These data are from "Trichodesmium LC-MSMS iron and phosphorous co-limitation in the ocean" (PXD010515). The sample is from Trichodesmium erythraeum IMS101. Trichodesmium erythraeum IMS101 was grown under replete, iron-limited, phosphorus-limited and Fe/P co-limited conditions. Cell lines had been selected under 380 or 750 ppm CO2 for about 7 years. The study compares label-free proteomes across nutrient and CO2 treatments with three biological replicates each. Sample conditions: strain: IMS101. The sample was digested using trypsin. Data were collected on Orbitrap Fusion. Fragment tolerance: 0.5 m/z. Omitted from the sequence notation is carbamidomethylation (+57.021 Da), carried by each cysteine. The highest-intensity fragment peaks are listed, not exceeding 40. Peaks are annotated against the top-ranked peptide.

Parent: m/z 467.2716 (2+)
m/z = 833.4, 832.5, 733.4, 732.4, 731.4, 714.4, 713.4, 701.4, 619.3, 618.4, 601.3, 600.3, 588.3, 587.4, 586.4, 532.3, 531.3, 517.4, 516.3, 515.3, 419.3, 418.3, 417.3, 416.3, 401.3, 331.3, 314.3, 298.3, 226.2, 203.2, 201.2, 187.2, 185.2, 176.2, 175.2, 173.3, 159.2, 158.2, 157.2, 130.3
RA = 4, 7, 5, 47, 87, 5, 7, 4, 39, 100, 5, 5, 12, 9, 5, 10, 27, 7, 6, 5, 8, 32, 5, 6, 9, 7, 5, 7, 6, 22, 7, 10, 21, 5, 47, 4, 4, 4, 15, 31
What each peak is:
y1-H2O: 157.2
y1 or a2: 175.2
b2-H2O: 185.2
b2: 203.2
b3-H2O: 298.3
y3-NH3: 314.3
y3: 331.3
y4-NH3: 401.3
y4: 418.3
y4 13C: 419.3
b5: 516.3
y5: 531.3
y5 13C: 532.3
b6-NH3: 586.4
y6-H2O: 600.3
y6: 618.4
y6 13C: 619.3
y7-H2O: 713.4
y7: 731.4
y7 13C: 732.4
y8: 832.5
y8 13C: 833.4
Likeliest peptide: TTLSLSGVR (99%)
Theoretical neutral mass: 932.5291 Da
Explained intensity: 80%
Cleavages seen: 6 of 8
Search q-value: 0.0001
Taxon: Trichodesmium erythraeum
Observed mass: 932.529 Da
Order not shown by the fragments: G7-R9